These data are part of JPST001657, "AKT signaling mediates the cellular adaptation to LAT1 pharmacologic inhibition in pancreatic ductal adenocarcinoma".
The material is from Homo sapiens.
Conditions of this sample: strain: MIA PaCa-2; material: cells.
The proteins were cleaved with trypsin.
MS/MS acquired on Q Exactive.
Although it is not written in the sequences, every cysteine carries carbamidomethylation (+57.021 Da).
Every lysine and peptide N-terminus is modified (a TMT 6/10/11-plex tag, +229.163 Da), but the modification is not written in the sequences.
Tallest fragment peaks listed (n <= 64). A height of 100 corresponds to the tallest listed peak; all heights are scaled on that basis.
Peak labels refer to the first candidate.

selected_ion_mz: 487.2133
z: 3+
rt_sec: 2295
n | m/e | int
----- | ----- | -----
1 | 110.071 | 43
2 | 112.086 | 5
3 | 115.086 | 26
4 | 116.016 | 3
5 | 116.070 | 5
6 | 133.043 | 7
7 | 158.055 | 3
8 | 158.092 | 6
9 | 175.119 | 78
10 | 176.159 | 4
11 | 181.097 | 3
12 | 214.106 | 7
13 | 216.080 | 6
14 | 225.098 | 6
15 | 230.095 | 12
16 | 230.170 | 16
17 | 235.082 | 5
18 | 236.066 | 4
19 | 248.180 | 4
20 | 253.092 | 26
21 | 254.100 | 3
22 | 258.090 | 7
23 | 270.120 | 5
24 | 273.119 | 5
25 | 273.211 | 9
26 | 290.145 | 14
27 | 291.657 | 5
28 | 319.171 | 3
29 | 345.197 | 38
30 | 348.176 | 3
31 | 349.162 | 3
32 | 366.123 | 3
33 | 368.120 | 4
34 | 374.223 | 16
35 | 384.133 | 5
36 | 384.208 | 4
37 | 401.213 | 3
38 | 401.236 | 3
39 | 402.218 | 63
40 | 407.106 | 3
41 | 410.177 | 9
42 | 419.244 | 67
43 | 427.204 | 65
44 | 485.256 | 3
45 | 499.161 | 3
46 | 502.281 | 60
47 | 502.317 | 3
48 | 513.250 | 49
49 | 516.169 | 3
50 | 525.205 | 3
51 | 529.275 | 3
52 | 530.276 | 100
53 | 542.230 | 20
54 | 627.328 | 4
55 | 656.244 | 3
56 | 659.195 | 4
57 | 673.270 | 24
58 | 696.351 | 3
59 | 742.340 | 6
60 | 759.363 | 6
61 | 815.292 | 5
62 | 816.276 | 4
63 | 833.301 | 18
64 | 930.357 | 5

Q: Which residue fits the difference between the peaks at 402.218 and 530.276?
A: Subtraction gives 128.058, which matches the residue mass of glutamine (Q) (128.059).

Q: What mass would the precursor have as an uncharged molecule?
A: The neutral mass is 1458.618 Da, from (m/z − 1.00728) × 3.

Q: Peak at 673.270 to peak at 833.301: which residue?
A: The separation is 160.031, consistent with cysteine (C) with carbamidomethylation at residue mass 160.031.

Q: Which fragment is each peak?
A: 110.071 (immonium H) | 112.086 (immonium R-17) | 133.043 (immonium C(cam)) | 158.092 (y1-17) | 175.119 (y1) | 214.106 (y3(2+)) | 225.098 (int(DH-28)) | 230.095 (int(PC-28)) | 230.170 (tag ion) | 253.092 (int(DH)) | 258.090 (int(PC)) | 273.119 (y2-17) | 290.145 (y2) | 345.197 (b1) | 368.120 (int(DHD)) | 374.223 (a2) | 384.133 (int(MDH)) | 384.208 (b2-18) | 402.218 (b2) | 407.106 (int(CMD)) | 410.177 (y3-17) | 427.204 (y3) | 499.161 (int(MDHD)) | 502.281 (a3) | 513.250 (b3-17) | 525.205 (y4-17) | 530.276 (b3) | 542.230 (y4) | 627.328 (b4) | 656.244 (y5-17) | 673.270 (y5) | 815.292 (y6-18) | 816.276 (y6-17) | 833.301 (y6) | 930.357 (y7)

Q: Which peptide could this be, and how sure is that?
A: {"DGQPCMDHDR": "99%"}